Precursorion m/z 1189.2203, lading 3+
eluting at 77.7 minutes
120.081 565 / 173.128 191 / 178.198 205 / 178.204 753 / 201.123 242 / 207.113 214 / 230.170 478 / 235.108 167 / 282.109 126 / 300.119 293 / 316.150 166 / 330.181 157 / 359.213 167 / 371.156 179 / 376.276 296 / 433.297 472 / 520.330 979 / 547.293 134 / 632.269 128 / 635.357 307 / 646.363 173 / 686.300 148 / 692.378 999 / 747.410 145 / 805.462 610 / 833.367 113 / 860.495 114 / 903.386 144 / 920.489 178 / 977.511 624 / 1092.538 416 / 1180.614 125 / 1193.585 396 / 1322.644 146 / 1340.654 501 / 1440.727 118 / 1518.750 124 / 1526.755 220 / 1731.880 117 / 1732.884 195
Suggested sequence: SLDPSDAFNGVDC[Carbamidomethyl]NSLSFLSVFTDGDLGDSGK[TMT6plex] - almost certain, 99%
Cleavages seen: 16 of 31
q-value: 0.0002
Species: Mus musculus
Measured neutral mass: 3564.639 Da
Order not shown by the fragments: S1-L2, P4-A7, N9-L19, S20-V21
Explained peaks:
imm(F) 120.081
a(2) 173.128
b(2) 201.123
internal SF-CO 207.113
intact tag 230.170
internal SF 235.108
internal DPS-H2O 282.109
internal DPS 300.119
b(3) 316.150
internal PSDA 371.156
y(1) 376.276
y(2) 433.297
y(3) 520.330
internal PSDAFN 632.269
y(4) 635.357
b(7) 686.300
y(5) 692.378
y(6) 805.462
b(8) 833.367
y(7) 920.489
y(8) 977.511
y(9) 1092.538
y(10) 1193.585
y(11)-H2O 1322.644
y(11) 1340.654
y(13) 1526.755

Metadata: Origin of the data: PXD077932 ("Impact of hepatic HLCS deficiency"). The biological material was derived from Mus musculus. Cleavage enzyme: trypsin. The peptide ions were fragmented by HCD; the mass spectrometer was Orbitrap Fusion Lumos.